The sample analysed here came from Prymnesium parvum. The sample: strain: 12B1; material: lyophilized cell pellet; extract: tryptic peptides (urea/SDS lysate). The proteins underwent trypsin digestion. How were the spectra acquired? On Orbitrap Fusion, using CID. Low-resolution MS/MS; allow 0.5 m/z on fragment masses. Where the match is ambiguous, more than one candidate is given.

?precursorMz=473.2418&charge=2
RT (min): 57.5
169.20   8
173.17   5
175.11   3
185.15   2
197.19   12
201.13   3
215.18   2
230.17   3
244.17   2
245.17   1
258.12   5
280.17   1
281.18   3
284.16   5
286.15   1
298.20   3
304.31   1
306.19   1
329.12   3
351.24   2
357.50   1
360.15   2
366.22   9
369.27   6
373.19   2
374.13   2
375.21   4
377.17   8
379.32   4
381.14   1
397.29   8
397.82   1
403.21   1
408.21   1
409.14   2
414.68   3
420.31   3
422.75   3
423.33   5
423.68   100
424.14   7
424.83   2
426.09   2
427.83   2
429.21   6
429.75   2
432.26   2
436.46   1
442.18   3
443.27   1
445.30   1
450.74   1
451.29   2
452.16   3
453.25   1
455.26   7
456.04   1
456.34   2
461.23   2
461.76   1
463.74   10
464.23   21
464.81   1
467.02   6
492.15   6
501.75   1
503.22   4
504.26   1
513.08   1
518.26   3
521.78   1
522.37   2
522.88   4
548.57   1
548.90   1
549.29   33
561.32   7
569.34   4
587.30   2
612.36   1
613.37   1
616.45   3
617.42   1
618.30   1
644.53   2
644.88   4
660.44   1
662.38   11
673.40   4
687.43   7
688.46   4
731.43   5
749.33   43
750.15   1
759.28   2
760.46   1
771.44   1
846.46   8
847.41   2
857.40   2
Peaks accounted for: 175.11 = y1 +R | 377.17 = y3 +AM | 549.29 = y5 +GD | 662.38 = y6 +L | 749.33 = y7 +S | 846.46 = y8 +P | 423.68 = y8^2+ | 197.19 = b2 +VP | 284.16 = b3 +S | 397.29 = b4 +L | 569.34 = b6 +GD | 731.43 = y7-H2O | 366.22 = y7-H2O^2+ | 379.32 = b4-H2O | 169.20 = a2 | 369.27 = a4 | 464.23 = p-H2O^2+ | 750.15 = y7 isotope | 847.41 = y8 isotope
Sequence: VPSLGDAMR, 99%
Modified residues: none | Cleavages seen: 6 of 8 | From protein: protochlorophyllide reductase (AB1Y20_004743, A0AB34IZP1)